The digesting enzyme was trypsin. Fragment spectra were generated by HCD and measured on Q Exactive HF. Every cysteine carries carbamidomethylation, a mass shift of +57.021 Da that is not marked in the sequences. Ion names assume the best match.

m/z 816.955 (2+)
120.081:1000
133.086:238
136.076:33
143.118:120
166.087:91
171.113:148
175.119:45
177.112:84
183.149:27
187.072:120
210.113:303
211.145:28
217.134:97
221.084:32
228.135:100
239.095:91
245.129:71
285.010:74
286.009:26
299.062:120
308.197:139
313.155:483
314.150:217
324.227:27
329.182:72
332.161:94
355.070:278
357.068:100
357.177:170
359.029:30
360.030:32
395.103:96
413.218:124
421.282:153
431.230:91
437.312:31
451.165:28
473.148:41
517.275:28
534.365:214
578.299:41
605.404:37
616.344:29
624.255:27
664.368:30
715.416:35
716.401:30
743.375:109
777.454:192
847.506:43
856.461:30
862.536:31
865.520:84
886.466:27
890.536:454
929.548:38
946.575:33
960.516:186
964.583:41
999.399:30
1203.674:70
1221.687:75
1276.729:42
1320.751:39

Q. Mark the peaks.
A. 120.081 [F immonium]; 143.118 [a2]; 166.087 [y1]; 171.113 [b2]; 183.149 [internal PL-CO]; 187.072 [internal GE]; 211.145 [internal PL]; 217.134 [internal PF-CO]; 228.135 [b3]; 245.129 [internal PF]; 308.197 [internal PPL]; 313.155 [y2]; 314.150 [internal PFS-H2O]; 324.227 [internal PLL]; 329.182 [a4]; 332.161 [internal PFS]; 357.177 [b4]; 421.282 [internal PPLL]; 431.230 [internal PFSV]; 437.312 [internal PLLL]; 534.365 [internal PPLLL]; 578.299 [internal PFSVF]; 664.368 [b7]; 743.375 [y6]; 777.454 [b8]; 856.461 [y7]; 862.536 [a9]; 890.536 [b9]; 1203.674 [b12-H2O]; 1221.687 [b12]; 1276.729 [y11]; 1320.751 [b13]

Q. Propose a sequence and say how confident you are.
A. AVGEPPLLLPFSVFF
How sure: 0.99

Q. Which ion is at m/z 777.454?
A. m/z 777.454 is due to b8, that is, the first 8 residues (AVGEPPLL), charge 1+.